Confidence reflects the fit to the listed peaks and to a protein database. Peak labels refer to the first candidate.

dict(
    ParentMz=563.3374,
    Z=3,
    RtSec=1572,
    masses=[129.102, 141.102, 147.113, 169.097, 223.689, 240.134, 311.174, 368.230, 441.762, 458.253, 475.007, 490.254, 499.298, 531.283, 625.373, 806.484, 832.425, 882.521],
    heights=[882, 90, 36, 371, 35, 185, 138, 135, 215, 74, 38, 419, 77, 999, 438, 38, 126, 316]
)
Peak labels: y9 882.521; y9++ 441.762; y13++ 625.373; b2 169.097; b3 240.134; b4 311.174; b9 806.484; a2 141.102; internal PAAK 368.230
Putative IDs:
1. APAAKPAAKPAATKAPAR (80%)
2. PAAAKAPAKPAATRAPAK (10%)
More than one peptide fits the precursor and some of the fragments.
Neutral mass: 1686.990 Da

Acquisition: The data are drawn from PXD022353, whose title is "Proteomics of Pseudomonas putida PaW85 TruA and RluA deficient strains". The sample is from Pseudomonas putida KT2440. Recorded for this sample: strain: PaW85 (KT2440 isogenic); material: whole cells; genotype: wild type; medium: M9 glucose + casamino acids; time: mid-log phase. The sample was digested using trypsin. Recorded on LTQ Orbitrap XL.